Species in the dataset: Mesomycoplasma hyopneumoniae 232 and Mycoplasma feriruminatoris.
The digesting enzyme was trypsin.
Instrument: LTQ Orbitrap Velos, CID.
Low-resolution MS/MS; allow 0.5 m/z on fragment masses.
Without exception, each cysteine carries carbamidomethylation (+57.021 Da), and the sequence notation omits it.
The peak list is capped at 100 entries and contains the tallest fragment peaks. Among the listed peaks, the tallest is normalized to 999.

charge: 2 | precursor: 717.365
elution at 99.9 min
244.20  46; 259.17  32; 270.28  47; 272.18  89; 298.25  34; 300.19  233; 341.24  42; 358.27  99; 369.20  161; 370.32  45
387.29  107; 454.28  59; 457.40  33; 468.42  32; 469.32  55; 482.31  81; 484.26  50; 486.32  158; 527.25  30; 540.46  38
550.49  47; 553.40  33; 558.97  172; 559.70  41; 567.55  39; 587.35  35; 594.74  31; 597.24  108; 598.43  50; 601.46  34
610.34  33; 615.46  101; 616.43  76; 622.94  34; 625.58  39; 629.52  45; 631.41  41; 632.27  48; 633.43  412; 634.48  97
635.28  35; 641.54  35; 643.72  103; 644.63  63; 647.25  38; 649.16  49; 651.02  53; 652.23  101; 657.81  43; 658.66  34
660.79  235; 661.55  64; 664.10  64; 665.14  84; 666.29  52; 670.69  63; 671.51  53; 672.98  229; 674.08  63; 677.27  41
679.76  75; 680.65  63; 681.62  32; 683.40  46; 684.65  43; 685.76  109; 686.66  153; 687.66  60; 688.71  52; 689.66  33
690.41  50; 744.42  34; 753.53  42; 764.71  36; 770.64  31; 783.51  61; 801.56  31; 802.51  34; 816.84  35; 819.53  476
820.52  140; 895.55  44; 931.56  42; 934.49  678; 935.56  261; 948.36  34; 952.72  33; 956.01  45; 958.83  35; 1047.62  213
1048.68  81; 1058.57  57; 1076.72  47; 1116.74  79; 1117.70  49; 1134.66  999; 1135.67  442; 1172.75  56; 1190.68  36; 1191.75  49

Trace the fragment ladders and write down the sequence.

The precursor sits at m/z 717.365 with charge 2+, so the neutral mass is 1432.715 Da.

From the C-terminus, the y series, with water plus one proton (19.018) as its origin:
y2 244.20: +225.18 = a gap that fits K/Q + P (order open)
y3 358.27: +114.07 = N
y4 486.32: +128.05 = K/Q
y5 633.43: +147.11 = F
y6 819.53: +186.10 = W
y7 934.49: +114.96 = D
y8 1047.62: +113.13 = L/I
y9 1134.66: +87.04 = S
Difference between MH+ and the last y ion: 299.06 = a gap that fits L/I + W (order open)

b-ion series, N-terminus onward, starting at 1.007 (a proton):
b2 300.19: +299.18 = a gap that fits L/I + W (order open)
b3 387.29: +87.10 = S
b5 615.46: +228.17 = a gap that fits D + L/I, or E + V, or M + P, or N + N (order open)
b 1076.72: +461.26 = a stretch of undetermined residues
b 1190.68: +113.96 = N
From the final b ion to the full peptide (MH+, water subtracted): 225.03 = a gap that fits K/Q + P (order open)

That gives {299.18}SLDWF(K/Q)N{225.18}; these steps do not settle the rest. Any L could be I.

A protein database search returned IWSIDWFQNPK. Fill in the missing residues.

IW accounts for the 299.18 gap (calc. 299.163).
PK accounts for the 225.18 gap (calc. 225.148).
The peptide's calculated mass is 1432.714 Da.

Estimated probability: 99%
Interpreted peaks:
y9 1134.66
y7 934.49
y6 819.53
y9 M+1 1135.67
y5 633.43
y7 M+1 935.56
y10^2+ 660.79
b2 300.19
y8 1047.62
y9-H2O^2+ 558.97
b3-H2O 369.20
y4 486.32
y6 M+1 820.52
b3 387.29
b5 615.46
y3 358.27
y5 M+1 634.48
a2 272.18
b4-H2O 482.31
y8 M+1 1048.68
b6-H2O 783.51
b8-H2O 1058.57
y4-NH3 469.32
b8 1076.72
y2 244.20
b3-H2O M+1 370.32
y3-NH3 341.24
b9 1190.68
y6-NH3 802.51